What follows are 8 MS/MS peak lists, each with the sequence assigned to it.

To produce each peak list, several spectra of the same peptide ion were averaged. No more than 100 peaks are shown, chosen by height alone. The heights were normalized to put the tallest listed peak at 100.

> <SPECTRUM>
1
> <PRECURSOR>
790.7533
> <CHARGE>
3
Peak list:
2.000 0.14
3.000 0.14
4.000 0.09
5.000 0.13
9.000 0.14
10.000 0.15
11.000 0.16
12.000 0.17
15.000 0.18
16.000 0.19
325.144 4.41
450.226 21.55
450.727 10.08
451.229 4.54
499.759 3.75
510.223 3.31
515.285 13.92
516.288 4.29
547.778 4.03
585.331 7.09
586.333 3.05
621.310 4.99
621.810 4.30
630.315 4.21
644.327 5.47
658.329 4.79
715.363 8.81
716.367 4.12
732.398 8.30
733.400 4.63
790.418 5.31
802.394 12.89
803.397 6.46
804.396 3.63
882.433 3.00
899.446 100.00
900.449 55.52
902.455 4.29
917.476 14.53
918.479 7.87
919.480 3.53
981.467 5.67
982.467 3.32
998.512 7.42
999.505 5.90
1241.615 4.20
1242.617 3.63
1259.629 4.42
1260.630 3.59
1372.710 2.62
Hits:
1. LFPNLFGQPSASLVPSAEPAATR [90%]
Calculated monoisotopic mass: 2369.2379 Da
Intensity explained: 86%
Residues whose order the peaks leave open: L1-L5, G7-Q8, P9-S12, P19-R23
What each peak is:
515.285  y5
644.327  y6 +E
715.363  y7 +A
802.394  y8 +S
899.446  y9 +P
450.226  y9^2
998.512  y10 +V
499.759  y10^2
585.331  b5
732.398  b6 +F
917.476  b8 +GQ
1259.629  b12
1372.710  b13 +L
1241.615  b12-18
450.727  y9^2 iso1
451.229  y9^2 iso2
516.288  y5 iso1
586.333  b5 iso1
716.367  y7 iso1
733.400  b6 iso1
803.397  y8 iso1
804.396  y8 iso2
900.449  y9 iso1
918.479  b8 iso1
919.480  b8 iso2
999.505  y10 iso1
1242.617  b12-18 iso1
1260.630  b12 iso1

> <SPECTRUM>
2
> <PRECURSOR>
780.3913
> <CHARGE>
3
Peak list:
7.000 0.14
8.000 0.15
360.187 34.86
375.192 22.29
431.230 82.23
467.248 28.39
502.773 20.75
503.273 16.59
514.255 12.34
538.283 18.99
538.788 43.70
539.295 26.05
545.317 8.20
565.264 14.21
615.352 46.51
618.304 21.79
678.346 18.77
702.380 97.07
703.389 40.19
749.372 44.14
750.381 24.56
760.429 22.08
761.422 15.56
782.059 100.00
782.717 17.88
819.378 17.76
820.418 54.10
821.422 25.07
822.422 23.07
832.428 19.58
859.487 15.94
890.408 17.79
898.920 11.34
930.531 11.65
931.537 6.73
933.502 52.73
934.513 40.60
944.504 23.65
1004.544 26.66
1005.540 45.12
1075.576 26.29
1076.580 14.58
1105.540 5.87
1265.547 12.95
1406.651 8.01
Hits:
1. HDGVGVIAALAAC(cam)C(cam)LESALAQGR [99%]
Calculated monoisotopic mass: 2338.1522 Da
Intensity explained: 68%
Residues whose order the peaks leave open: H1-V6, L15-E16, A18-L19, Q21-R23
What each peak is:
360.187  y3 +QGR
431.230  y4 +A
615.352  y6 +AL
702.380  y7 +S
944.504  y9 +LE
1406.651  y13
565.264  b6
678.346  b7 +I
749.372  b8 +A
375.192  b8^2
820.418  b9 +A
933.502  b10 +L
467.248  b10^2
1004.544  b11 +A
502.773  b11^2
1075.576  b12 +A
538.283  b12^2
618.304  b13^2 +C(cam)
819.378  b16^2 +C(cam)LE
503.273  b11^2 iso1
703.389  y7 iso1
750.381  b8 iso1
821.422  b9 iso1
822.422  b9 iso2
934.513  b10 iso1
1076.580  b12 iso1

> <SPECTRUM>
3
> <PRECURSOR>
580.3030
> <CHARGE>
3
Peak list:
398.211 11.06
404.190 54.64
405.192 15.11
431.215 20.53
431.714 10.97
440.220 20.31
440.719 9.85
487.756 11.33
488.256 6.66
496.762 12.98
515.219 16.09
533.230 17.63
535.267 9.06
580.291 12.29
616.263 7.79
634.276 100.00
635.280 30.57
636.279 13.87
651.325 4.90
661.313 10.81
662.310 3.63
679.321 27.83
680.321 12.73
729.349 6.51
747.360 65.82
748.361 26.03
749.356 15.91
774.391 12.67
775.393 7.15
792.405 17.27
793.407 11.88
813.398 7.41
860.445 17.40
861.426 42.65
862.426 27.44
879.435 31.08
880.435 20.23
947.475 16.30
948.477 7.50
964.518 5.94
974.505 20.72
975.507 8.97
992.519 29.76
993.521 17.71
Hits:
1. IFHHGSISLITEPC(cam)K [99%]
Calculated monoisotopic mass: 1737.8872 Da
Intensity explained: 100%
Residues whose order the peaks leave open: F2-H3, G5-S6, P13-K15
What each peak is:
404.190  y3 +PC(cam)K
533.230  y4 +E
634.276  y5 +T
747.360  y6 +I
860.445  y7 +L
947.475  y8 +S
813.398  y14^2
398.211  b3 +IFH
535.267  b4 +H
679.321  b6 +GS
792.405  b7 +I
879.435  b8 +S
440.220  b8^2
992.519  b9 +L
496.762  b9^2
515.219  y4-18
616.263  y5-18
729.349  y6-18
661.313  b6-18
774.391  b7-18
861.426  b8-18
431.215  b8-18^2
974.505  b9-18
487.756  b9-18^2
651.325  a6
964.518  a9
580.291  prec^3
405.192  y3 iso1
431.714  b8-18^2 iso1
440.719  b8^2 iso1
488.256  b9-18^2 iso1
635.280  y5 iso1
636.279  y5 iso2
662.310  b6-18 iso1
680.321  b6 iso1
748.361  y6 iso1
749.356  y6 iso2
775.393  b7-18 iso1
793.407  b7 iso1
862.426  b8-18 iso1
880.435  b8 iso1
948.477  y8 iso1
975.507  b9-18 iso1
993.521  b9 iso1

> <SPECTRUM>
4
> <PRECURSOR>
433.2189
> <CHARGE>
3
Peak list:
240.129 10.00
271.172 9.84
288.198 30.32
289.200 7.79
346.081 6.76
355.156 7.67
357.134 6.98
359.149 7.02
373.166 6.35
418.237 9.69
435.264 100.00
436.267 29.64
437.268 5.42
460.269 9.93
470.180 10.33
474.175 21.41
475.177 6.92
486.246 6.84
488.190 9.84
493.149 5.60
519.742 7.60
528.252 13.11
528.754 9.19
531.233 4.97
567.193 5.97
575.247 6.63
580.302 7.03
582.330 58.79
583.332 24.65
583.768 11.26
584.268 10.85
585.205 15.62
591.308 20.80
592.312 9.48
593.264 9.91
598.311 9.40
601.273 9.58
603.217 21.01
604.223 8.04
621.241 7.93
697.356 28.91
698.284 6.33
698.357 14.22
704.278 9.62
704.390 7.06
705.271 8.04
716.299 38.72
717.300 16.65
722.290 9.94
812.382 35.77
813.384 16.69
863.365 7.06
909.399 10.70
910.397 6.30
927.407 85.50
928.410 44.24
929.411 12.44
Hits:
1. LEKDDDFFLR [99%]
Calculated monoisotopic mass: 1296.6350 Da
Intensity explained: 79%
Residues whose order the peaks leave open: L1-E2, L9-R10
What each peak is:
288.198  y2 +LR
435.264  y3 +F
582.330  y4 +F
697.356  y5 +D
812.382  y6 +D
927.407  y7 +D
528.252  y8^2 +K
486.246  b4
601.273  b5 +D
716.299  b6 +D
863.365  b7 +F
271.172  y2-17
418.237  y3-17
909.399  y7-18
519.742  y8-17^2
583.768  y9-18^2
698.284  b6-18
346.081  int. DDD
355.156  int. EKD-18
359.149  int. KDD
373.166  int. EKD
474.175  int. KDDD
488.190  int. EKDD
493.149  int. DDDF
289.200  y2 iso1
436.267  y3 iso1
437.268  y3 iso2
475.177  int. KDDD iso1
528.754  y8^2 iso1
583.332  y4 iso1
584.268  y9-18^2 iso1
698.357  y5 iso1
717.300  b6 iso1
813.384  y6 iso1
910.397  y7-18 iso1
928.410  y7 iso1
929.411  y7 iso2

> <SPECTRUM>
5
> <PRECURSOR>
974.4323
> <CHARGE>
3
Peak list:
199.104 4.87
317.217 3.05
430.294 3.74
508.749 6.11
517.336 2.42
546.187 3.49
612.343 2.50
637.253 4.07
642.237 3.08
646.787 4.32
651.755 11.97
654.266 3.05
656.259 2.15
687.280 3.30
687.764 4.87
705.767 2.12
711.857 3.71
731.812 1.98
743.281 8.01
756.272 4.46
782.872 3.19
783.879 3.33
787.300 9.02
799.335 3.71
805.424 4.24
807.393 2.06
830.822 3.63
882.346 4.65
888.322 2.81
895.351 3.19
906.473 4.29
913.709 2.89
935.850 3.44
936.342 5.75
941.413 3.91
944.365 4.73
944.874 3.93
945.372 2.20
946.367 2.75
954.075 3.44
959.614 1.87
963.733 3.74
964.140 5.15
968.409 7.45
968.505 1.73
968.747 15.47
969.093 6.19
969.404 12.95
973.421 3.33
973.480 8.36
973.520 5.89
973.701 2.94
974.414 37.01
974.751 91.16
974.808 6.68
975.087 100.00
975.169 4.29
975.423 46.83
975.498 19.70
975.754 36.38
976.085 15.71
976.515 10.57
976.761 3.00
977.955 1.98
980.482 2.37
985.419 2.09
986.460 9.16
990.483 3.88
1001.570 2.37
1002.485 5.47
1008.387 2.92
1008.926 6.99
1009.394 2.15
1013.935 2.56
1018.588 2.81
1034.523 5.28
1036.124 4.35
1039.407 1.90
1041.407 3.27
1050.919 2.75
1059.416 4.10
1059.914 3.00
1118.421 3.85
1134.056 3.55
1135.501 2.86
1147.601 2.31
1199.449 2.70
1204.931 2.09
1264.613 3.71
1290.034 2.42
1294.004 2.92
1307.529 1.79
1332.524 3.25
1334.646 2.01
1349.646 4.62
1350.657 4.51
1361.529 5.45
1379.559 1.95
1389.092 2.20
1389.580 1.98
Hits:
1. LAGHC(cam)DPGSGSC(cam)TGQSSDIQTC(cam)QSLGIK [99%]
Calculated monoisotopic mass: 2920.2750 Da
Intensity explained: 55%
Residues whose order the peaks leave open: L1-D6, P7-S9, T13-G14, S17-D18, C22-Q23, G26-K28
What each peak is:
317.217  y3 +GIK
430.294  y4 +L
517.336  y5 +S
805.424  y7 +C(cam)Q
906.473  y8 +T
1034.523  y9 +Q
1147.601  y10 +I
1349.646  y12 +SD
782.872  y14^2 +QS
985.419  y18^2
1013.935  y19^2 +G
654.266  b6
895.351  b9 +PGS
1039.407  b11 +GS
1199.449  b12 +C(cam)
743.281  b15^2 +TGQ
944.365  b19^2
1008.387  b20^2 +Q
508.749  y9-18^2
935.850  b19-17^2
1294.004  b25-18^2
1379.559  b27-17^2
968.409  prec-18^3
968.747  prec-17^3
974.414  prec^3
546.187  int. PGSGSC(cam)
936.342  b19-17^2 iso1
944.874  b19^2 iso1
945.372  b19^2 iso2
969.093  prec-17^3 iso1
974.751  prec^3 iso1
975.087  prec^3 iso2
975.423  prec^3 iso3
1350.657  y12 iso1

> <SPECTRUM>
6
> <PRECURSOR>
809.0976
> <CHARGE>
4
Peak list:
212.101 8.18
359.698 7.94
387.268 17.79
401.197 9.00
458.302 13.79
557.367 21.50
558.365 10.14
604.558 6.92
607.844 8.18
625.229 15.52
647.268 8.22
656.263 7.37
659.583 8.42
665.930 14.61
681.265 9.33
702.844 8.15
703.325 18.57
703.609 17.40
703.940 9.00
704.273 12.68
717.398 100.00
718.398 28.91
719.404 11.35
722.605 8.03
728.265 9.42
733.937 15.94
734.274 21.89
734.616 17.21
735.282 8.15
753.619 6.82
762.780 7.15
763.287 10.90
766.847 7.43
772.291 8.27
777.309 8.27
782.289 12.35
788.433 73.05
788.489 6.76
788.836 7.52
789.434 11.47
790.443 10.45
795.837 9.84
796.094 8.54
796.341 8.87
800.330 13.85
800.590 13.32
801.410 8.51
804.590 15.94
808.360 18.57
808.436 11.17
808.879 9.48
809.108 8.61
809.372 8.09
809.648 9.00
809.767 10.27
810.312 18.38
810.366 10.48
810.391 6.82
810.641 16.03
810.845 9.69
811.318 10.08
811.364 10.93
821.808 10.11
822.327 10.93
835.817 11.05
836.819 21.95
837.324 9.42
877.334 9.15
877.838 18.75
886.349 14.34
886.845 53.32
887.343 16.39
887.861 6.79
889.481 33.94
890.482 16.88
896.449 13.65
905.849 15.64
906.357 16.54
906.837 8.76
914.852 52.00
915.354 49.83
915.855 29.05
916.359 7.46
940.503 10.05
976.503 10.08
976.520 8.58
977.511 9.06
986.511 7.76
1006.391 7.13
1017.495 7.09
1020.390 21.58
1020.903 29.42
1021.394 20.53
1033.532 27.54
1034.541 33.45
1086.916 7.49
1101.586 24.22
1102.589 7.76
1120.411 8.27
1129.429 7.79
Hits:
1. HDDWAFEEGPHSDFTGPN(deam)C(cam)GSTAC(cam)VALVR [99%]
Calculated monoisotopic mass: 3232.3615 Da
Intensity explained: 52%
Residues whose order the peaks leave open: H1-A5, E7-F14, P17-N18, L27-V28
What each peak is:
387.268  y3 +LVR
458.302  y4 +A
557.367  y5 +V
717.398  y6 +C(cam)
788.433  y7 +A
889.481  y8 +T
976.520  y9 +S
1033.532  y10 +G
703.325  y13^2 +PN(deam)C(cam)
625.229  b5
772.291  b6 +F
835.817  b14^2
886.349  b15^2 +T
914.852  b16^2 +G
1020.903  b18^2 +PN(deam)
782.289  b21^3 +C(cam)GS
1020.390  b28^3
877.334  b15-18^2
905.849  b16-18^2
1120.411  b20-18^2
804.590  prec-18^4
558.365  y5 iso1
718.398  y6 iso1
719.404  y6 iso2
789.434  y7 iso1
790.443  y7 iso2
877.838  b15-18^2 iso1
890.482  y8 iso1
906.357  b16-18^2 iso1
915.354  b16^2 iso1
915.855  b16^2 iso2
916.359  b16^2 iso3
977.511  y9 iso1
1021.394  b18^2 iso1
1034.541  y10 iso1

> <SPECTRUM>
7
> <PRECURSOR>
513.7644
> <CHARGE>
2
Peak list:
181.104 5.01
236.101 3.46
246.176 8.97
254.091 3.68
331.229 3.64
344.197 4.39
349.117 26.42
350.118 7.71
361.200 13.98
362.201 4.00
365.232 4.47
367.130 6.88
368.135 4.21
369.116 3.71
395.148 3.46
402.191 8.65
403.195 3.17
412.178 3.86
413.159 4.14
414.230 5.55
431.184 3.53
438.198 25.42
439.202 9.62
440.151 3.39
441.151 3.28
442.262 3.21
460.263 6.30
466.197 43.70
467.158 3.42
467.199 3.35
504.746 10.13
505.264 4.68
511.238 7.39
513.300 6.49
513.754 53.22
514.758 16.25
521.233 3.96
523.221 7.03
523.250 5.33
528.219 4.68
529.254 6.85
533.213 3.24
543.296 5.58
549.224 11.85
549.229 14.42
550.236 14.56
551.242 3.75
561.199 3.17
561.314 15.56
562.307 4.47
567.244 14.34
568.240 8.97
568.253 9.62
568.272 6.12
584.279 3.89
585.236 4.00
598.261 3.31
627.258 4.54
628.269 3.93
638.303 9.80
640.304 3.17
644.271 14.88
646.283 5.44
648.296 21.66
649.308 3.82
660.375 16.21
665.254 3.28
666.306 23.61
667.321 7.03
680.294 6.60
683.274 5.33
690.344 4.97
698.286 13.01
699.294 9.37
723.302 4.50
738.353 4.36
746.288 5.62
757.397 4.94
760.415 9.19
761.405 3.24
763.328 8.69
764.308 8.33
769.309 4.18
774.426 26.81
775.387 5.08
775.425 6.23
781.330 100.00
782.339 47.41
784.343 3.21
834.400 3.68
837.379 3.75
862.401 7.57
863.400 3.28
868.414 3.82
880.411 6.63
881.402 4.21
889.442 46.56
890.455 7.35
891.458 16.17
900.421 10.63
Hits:
1. HN(deam)NVTVDVK [95%]
Calculated monoisotopic mass: 1025.5142 Da
Intensity explained: 65%
Residues whose order the peaks leave open: none
What each peak is:
246.176  y2 +VK
361.200  y3 +D
460.263  y4 +V
561.314  y5 +T
660.375  y6 +V
774.426  y7 +N
889.442  y8 +N(deam)
367.130  b3 +HN(deam)N
466.197  b4 +V
567.244  b5 +T
666.306  b6 +V
781.330  b7 +D
880.411  b8 +V
442.262  y4-18
543.296  y5-18
757.397  y7-17
349.117  b3-18
549.229  b5-18
648.296  b6-18
763.328  b7-18
764.308  b7-17
862.401  b8-18
438.198  a4
638.303  a6
504.746  prec-18^2
513.754  prec^2
414.230  int. NVTV
350.118  b3-18 iso1
362.201  y3 iso1
439.202  a4 iso1
467.199  b4 iso1
568.240  b5 iso1
568.253  b5 iso1
649.308  b6-18 iso1
775.425  y7 iso1
782.339  b7 iso1
863.400  b8-18 iso1
881.402  b8 iso1
890.455  y8 iso1

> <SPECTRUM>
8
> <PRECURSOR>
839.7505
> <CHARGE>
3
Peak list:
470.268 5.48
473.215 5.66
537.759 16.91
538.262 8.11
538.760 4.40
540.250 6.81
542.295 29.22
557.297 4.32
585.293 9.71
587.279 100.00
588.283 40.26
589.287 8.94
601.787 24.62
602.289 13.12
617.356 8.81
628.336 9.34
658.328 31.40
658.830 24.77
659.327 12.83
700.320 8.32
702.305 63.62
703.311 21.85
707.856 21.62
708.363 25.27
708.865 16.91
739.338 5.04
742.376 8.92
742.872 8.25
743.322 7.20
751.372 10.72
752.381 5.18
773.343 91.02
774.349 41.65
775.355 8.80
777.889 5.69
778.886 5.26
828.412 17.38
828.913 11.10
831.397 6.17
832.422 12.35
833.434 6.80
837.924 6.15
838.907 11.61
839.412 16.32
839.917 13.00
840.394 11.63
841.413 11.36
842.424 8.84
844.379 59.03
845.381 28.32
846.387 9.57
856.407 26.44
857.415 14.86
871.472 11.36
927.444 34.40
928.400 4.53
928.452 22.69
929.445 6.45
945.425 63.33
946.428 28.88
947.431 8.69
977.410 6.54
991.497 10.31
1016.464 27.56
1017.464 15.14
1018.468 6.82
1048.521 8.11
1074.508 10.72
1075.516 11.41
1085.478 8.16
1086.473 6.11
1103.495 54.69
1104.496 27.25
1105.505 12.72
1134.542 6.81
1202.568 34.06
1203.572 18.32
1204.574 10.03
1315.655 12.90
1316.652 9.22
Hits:
1. ILGWDDGVAFQLVSATAADPSNGGR [99%]
Calculated monoisotopic mass: 2516.2296 Da
Intensity explained: 76%
Residues whose order the peaks leave open: I1-W4, G7-V8, P20-R25
What each peak is:
587.279  y6
702.305  y7 +D
773.343  y8 +A
844.379  y9 +A
945.425  y10 +T
473.215  y10^2
1016.464  y11 +A
1103.495  y12 +S
601.787  y13^2 +V
658.328  y14^2 +L
831.397  y17^2 +AFQ
470.268  b4
585.293  b5 +D
700.320  b6 +D
856.407  b8 +GV
927.444  b9 +A
1074.508  b10 +F
1202.568  b11 +Q
1315.655  b12 +L
928.400  y10-17
1085.478  y12-18
739.338  b7-18
557.297  a5
828.412  a8
588.283  y6 iso1
589.287  y6 iso2
602.289  y13^2 iso1
658.830  y14^2 iso1
659.327  y14^2 iso2
703.311  y7 iso1
774.349  y8 iso1
775.355  y8 iso2
845.381  y9 iso1
846.387  y9 iso2
857.415  b8 iso1
928.452  b9 iso1
929.445  b9 iso2
946.428  y10 iso1
947.431  y10 iso2
1017.464  y11 iso1
1018.468  y11 iso2
1075.516  b10 iso1
1086.473  y12-18 iso1
1104.496  y12 iso1
1105.505  y12 iso2
1203.572  b11 iso1
1204.574  b11 iso2
1316.652  b12 iso1

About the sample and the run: The sample was prepared from Zea mays. The fragments were produced by CID.